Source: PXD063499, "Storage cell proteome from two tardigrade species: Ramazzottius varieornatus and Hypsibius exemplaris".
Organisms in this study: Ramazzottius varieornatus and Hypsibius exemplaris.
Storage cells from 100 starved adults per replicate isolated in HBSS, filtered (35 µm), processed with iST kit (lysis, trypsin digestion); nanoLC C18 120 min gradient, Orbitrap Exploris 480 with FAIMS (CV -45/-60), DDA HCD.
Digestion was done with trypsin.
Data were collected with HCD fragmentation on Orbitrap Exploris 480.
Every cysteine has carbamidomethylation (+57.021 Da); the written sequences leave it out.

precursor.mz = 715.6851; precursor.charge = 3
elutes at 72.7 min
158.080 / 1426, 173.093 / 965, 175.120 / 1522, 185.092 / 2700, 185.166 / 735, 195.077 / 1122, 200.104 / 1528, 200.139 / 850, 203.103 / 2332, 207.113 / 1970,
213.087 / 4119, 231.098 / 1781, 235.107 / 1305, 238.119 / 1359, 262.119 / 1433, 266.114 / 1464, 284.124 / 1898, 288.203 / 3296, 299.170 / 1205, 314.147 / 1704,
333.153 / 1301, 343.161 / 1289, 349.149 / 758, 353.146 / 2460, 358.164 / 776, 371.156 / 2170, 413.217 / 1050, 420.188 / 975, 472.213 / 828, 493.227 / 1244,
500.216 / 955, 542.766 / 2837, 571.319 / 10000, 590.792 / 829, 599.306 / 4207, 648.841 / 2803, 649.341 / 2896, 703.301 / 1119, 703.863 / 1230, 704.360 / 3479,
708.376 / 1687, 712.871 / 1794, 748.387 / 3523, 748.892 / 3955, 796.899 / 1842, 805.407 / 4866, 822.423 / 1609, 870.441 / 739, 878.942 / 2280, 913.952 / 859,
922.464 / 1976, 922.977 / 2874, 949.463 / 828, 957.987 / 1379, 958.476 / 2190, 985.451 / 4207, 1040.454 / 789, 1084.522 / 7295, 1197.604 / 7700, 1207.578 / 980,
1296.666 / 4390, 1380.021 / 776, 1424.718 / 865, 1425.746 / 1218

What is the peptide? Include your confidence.
- ETASFNAQVIVM[Dioxidation]NHPGEIR, 90%

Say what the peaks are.
173.093,int. TA
175.120,y1
200.104,int. AQ
203.103,a2
207.113,int. SF-28
213.087,b2-18
231.098,b2
235.107,int. SF
262.119,int. FN
284.124,b3-18
288.203,y2
299.170,int. AQV
314.147,int. NAQ
349.149,int. SFN
371.156,b4-18
413.217,int. NAQV
420.188,int. ASFN
493.227,y8(2+)
542.766,y9(2+)
571.319,y5
590.792,y10-17(2+)
599.306,y10(2+)
648.841,y11(2+)
649.341,y11(2+)+i
703.301,b7-18
703.863,y12-18(2+)
704.360,y12-17(2+)
708.376,y6
712.871,y12(2+)
748.387,y13(2+)
748.892,y13(2+)+i
796.899,y14-17(2+)
805.407,y14(2+)
822.423,y7
870.441,y15-17(2+)
878.942,y15(2+)
913.952,y16-17(2+)
922.464,y16(2+)
949.463,y17-17(2+)
957.987,y17(2+)
985.451,y8
1084.522,y9
1197.604,y10
1296.666,y11
1424.718,y12

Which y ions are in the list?
y1, y2, y5, y6, y7, y8, y9, y10, y11, y12, y13, y14, y15, y16 and y17.